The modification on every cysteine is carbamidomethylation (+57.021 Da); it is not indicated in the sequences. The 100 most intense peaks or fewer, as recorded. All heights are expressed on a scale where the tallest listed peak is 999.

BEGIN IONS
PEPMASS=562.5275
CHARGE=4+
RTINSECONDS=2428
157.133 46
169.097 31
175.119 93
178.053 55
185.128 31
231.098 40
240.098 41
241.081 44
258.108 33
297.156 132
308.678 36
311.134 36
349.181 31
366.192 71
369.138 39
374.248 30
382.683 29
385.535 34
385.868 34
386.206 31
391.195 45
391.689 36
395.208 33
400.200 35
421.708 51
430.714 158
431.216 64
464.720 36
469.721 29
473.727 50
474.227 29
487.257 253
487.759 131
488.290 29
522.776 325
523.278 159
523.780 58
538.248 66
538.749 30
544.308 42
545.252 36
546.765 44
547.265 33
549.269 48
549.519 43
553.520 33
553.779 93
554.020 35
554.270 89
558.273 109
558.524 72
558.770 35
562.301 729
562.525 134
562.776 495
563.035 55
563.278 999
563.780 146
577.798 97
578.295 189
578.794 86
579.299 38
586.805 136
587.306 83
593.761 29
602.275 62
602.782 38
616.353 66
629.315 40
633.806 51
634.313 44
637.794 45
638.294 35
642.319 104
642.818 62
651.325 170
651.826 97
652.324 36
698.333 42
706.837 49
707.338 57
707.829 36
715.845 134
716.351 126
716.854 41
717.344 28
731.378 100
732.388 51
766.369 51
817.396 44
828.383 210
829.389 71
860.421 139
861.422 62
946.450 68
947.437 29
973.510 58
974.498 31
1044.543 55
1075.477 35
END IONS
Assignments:
175.119	y1 +R
374.248	y3 +AK
488.290	y4 +N
616.353	y5 +Q
308.678	y5++
731.378	y6 +D
366.192	y6++
860.421	y7 +E
430.714	y7++
973.510	y8 +L
487.257	y8++
1044.543	y9 +A
522.776	y9++
586.805	y10++ +Q
651.325	y11++ +E
715.845	y12++ +E
766.369	y13++ +T
629.315	b5
817.396	b7 +ST
946.450	b8 +E
473.727	b8++
1075.477	b9 +E
538.248	b9++
602.275	b10++ +Q
637.794	b11++ +A
421.708	y7-H2O++
577.798	y10-H2O++
578.295	y10-NH3++
642.319	y11-H2O++
706.837	y12-H2O++
707.338	y12-NH3++
698.333	b6-H2O
400.200	b7-H2O++
464.720	b8-H2O++
593.761	b10-NH3++
558.273	prec-NH3++++
562.525	prec++++
157.133	internal-AL-CO
185.128	internal-AL
231.098	internal-TE
240.098	internal-EQ-H2O
258.108	internal-EQ
431.216	y7++ M+1
474.227	b8++ M+1
487.759	y8++ M+1
523.278	y9++ M+1
523.780	y9++ M+2
538.749	b9++ M+1
558.524	prec-NH3++++ M+1
558.770	prec-NH3++++ M+2
578.794	y10-NH3++ M+1
579.299	y10-NH3++ M+2
587.306	y10++ M+1
602.782	b10++ M+1
638.294	b11++ M+1
642.818	y11-H2O++ M+1
651.826	y11++ M+1
652.324	y11++ M+2
716.351	y12++ M+1
716.854	y12++ M+2
861.422	y7 M+1
Proposed sequence: KKEENSTEEQALEDQNAKR - 0.99
Theoretical neutral mass: 2246.0775 Da | Error: +1.5 ppm | Intensity explained: 53% | Taxon: Homo sapiens | Observed mass: 2246.081 Da

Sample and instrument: Biological source: Homo sapiens. Conditions of this sample: material: glioblastoma cell line cells. Fragmentation used: HCD.